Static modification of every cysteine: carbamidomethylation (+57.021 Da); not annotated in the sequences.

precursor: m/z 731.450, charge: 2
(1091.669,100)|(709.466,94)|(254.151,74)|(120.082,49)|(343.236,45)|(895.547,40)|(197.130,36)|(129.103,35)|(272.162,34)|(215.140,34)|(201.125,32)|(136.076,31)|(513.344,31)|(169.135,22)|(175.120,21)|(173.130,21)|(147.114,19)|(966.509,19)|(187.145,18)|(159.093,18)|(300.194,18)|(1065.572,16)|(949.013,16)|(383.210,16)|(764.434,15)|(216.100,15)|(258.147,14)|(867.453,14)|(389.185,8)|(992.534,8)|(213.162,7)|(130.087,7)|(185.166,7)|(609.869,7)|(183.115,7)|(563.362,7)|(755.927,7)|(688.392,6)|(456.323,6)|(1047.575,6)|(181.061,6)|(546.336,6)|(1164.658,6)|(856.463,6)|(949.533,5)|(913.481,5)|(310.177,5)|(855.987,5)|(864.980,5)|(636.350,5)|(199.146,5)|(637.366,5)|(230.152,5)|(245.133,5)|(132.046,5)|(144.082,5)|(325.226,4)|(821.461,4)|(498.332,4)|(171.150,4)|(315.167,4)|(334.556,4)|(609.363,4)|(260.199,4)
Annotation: y(1) = 147.114 | y(2) = 260.199 | y(4) = 456.323 | y(5) = 513.344 | y(7) = 709.466 | y(8) = 895.547 | y(10) = 1091.669 | y(10)²⁺ = 546.336 | b(2) = 215.140 | b(3) = 272.162 | y(1)-H2O = 129.103 | y(1)-NH3 = 130.087 | b(2)-H2O = 197.130 | b(3)-H2O = 254.151 | a(2) = 187.145 | internal VL-CO = 185.166 | internal VL = 213.162 | internal TGV = 258.147 | internal PVW = 383.210 | internal PVGPVL = 563.362 | imm W = 159.093
Proposed sequence: ITGVPVWPVGPVLK (confident, 99%)
Theoretical neutral mass: 1460.8755 Da
Cleavages seen: 9 of 13
Residues the ladder does not order: I1-T2, P5-V6, P8-V9, P11-V12

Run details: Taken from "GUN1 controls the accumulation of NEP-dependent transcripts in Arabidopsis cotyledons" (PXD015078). This sample is of Arabidopsis thaliana origin. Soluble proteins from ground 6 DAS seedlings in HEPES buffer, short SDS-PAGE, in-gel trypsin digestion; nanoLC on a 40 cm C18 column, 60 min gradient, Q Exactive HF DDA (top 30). Sample details: strain: Col-0; genotype: wild type; material: seedlings (cotyledons); treatment: lincomycin; time: 6 days after sowing; extract: soluble protein fraction. The proteins were cleaved with trypsin.